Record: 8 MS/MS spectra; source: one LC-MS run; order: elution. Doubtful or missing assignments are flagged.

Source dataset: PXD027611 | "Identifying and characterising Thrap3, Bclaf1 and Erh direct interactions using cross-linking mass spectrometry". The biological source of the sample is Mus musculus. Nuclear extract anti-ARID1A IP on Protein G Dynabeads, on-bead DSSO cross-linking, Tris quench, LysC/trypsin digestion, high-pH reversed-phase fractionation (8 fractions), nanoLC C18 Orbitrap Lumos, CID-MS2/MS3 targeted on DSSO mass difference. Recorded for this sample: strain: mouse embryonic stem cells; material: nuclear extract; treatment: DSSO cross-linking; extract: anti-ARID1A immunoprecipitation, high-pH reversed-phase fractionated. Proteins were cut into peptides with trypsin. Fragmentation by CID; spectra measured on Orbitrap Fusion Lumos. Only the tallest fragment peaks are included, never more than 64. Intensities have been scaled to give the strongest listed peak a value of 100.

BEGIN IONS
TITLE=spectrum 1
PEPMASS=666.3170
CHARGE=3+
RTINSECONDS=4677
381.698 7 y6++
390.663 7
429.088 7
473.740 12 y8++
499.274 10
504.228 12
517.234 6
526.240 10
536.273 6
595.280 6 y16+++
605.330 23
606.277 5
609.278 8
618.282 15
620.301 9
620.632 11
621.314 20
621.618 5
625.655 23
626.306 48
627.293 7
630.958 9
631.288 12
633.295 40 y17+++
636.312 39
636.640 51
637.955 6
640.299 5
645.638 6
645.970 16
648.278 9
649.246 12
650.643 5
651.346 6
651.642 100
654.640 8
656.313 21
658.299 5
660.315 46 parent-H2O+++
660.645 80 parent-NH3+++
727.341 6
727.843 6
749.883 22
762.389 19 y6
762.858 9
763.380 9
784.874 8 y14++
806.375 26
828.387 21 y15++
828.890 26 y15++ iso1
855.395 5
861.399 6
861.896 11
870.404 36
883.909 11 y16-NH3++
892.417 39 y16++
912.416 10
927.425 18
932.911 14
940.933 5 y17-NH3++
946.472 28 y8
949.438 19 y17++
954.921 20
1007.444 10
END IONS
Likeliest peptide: VNQSALEAVTPSPSFQQR, carrying a calcium ion in place of two protons (+37.947 Da) at an undetermined site
Probability: 40%
Precursor neutral mass: 1995.929 Da

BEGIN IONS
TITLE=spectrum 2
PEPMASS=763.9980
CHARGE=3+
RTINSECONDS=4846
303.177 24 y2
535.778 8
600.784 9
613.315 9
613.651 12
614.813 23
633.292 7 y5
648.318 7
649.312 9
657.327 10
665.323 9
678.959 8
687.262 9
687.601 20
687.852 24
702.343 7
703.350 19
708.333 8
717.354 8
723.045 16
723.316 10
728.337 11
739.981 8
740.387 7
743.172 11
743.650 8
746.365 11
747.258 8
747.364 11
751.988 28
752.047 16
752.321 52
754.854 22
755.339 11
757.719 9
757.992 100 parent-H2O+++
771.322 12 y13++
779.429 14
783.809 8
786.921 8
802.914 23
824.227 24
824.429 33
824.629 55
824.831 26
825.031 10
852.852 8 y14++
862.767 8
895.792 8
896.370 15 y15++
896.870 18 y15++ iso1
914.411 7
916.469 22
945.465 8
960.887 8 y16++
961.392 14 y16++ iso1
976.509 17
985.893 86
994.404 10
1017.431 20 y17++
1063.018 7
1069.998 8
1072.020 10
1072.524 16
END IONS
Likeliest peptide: QQIESYPTDSILEDQSDQR and a calcium ion in place of two protons (+37.947 Da), position not fixed by the fragments
Probability: 40%
Precursor neutral mass: 2288.972 Da

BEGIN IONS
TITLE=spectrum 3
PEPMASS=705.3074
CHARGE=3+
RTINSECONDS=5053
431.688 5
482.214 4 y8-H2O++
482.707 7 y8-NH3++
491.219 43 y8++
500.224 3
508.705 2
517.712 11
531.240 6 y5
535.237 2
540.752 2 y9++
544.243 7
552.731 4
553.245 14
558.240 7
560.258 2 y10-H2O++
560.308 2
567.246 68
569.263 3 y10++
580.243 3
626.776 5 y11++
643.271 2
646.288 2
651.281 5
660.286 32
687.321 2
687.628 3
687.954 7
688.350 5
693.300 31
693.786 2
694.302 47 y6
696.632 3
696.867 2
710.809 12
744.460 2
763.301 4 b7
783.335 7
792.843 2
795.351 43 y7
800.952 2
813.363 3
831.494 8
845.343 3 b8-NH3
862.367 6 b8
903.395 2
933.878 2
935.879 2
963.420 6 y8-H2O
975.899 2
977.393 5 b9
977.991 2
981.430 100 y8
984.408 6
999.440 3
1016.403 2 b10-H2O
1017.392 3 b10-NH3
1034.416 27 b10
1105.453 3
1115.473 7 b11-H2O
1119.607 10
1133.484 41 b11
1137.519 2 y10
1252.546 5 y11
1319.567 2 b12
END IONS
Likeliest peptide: QYANDNGVDGVWTYD(-18.01)DATK
Probability: 15%
Other candidates: QYANDNGVDGVWTYDD(-18.01)ATK 15%; QYANDNGVDGVWTYDDAT(-18.01)K 10%
The site of the modification is ambiguous.
Precursor neutral mass: 2112.900 Da

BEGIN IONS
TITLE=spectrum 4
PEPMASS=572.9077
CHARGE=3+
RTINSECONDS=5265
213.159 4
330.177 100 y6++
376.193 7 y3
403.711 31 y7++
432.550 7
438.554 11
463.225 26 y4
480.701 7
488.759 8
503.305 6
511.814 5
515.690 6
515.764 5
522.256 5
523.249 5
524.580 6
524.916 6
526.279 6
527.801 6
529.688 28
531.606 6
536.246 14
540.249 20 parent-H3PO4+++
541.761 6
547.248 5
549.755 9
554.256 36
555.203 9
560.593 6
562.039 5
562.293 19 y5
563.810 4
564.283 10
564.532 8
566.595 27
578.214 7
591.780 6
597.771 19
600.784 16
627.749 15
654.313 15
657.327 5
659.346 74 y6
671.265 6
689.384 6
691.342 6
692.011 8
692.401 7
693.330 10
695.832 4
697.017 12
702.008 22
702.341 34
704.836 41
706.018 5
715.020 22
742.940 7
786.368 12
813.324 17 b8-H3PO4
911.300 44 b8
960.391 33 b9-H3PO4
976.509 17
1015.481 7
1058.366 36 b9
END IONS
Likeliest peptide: VDDDS(+79.97)LGEFPVSNSR
Probability: 80%
Precursor neutral mass: 1715.701 Da

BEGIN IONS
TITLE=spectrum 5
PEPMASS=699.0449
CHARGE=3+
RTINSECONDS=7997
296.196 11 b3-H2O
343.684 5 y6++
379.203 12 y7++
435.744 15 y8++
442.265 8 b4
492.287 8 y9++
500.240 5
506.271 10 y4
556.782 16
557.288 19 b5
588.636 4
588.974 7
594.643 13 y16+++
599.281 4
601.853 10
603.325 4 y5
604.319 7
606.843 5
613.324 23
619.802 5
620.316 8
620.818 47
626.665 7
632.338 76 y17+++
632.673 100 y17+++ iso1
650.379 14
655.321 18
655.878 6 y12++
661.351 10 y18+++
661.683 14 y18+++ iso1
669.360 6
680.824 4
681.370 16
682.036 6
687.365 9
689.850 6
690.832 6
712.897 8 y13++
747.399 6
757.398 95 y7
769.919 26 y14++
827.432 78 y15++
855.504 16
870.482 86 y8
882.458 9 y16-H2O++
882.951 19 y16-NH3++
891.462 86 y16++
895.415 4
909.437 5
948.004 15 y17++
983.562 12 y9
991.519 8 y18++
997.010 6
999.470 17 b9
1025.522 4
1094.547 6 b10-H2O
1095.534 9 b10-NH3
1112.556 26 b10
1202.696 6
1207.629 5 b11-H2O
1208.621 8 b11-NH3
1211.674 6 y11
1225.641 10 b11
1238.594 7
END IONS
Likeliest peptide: LSIQDNNVDLILAT(-18.01)PPFSR
Probability: 90%
Modified residues: dehydration on T14 | Calculated mass: 2094.1110 Da | Bonds covered: 15 of 18 | Precursor neutral mass: 2094.113 Da | Order taken from the database: P16-R19

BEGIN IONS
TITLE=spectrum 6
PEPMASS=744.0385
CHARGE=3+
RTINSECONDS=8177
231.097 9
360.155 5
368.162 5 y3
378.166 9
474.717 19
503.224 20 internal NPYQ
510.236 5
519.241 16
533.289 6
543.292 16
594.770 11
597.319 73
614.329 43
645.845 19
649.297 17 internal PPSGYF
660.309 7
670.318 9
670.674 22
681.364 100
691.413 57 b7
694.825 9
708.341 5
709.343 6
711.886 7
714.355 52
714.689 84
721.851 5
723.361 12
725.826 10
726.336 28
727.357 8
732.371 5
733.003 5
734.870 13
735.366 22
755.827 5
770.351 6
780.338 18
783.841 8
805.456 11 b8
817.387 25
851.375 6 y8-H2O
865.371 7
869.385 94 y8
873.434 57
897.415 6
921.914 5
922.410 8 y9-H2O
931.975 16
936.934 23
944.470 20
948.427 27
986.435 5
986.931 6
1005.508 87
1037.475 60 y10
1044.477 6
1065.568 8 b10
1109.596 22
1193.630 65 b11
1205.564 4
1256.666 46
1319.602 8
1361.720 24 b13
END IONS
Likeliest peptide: AVPNPVINPYQPAPPSGYFMA
Probability: 90%
Modified residues: none | Calculated mass: 2229.0929 Da | Bonds covered: 6 of 20 | Protein's organism: Mus musculus | Precursor neutral mass: 2229.094 Da | Termini: one end was not made by the enzyme | Order taken from the database: A1-I7, P9-Y10, P12-A13, P14-Y18, F19-A21

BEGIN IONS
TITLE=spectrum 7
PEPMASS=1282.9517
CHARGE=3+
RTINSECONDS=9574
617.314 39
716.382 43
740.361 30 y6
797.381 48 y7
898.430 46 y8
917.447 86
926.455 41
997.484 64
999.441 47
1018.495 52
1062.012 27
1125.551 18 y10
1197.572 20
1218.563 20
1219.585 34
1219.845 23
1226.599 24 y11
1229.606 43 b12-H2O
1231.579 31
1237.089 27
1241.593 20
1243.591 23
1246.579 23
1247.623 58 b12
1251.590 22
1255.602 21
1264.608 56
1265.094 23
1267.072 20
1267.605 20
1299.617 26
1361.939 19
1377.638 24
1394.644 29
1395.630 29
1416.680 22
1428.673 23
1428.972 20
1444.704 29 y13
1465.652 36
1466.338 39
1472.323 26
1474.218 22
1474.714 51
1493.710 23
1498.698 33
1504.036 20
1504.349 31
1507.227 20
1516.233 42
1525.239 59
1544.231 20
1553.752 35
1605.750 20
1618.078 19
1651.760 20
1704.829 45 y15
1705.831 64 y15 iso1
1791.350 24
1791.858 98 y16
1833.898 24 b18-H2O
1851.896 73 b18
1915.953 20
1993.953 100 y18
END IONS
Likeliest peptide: FIQSLAENTGSVTTDSTVTTSPYAFTQVTGPYNTFV at M+2
Probability: 90%
Modified residues: none | Calculated mass: 3843.8367 Da | Bonds covered: 10 of 35 | Protein's organism: Mus musculus | Precursor neutral mass: 3845.833 Da (M+2 peak) | Order taken from the database: F1-V12, T13-V18, P22-Y23, A24-F25, Q27-V28, P31-V36

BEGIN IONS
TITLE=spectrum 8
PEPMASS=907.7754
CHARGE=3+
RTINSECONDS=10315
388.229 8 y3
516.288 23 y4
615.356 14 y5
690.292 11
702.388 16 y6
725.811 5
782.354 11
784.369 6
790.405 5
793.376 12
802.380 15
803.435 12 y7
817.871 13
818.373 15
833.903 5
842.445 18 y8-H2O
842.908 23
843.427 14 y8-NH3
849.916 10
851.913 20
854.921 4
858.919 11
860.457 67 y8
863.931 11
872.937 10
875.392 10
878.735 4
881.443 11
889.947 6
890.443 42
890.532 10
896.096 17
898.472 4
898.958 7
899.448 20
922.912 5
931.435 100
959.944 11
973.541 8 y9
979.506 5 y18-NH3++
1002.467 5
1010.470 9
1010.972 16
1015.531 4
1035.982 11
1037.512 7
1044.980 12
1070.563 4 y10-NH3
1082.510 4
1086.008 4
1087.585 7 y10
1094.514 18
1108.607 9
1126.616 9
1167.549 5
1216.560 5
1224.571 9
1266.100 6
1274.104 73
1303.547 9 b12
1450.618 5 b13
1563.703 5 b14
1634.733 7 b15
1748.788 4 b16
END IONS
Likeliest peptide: MGSENLN(+0.98)GQLEEFLANIGTSVQNVR
Probability: 75%
Other candidates: MGSEN(+0.98)LNGQLEEFLANIGTSVQNVR 10%
The site of the modification is ambiguous.
Protein's organism: Mus musculus | Precursor neutral mass: 2720.304 Da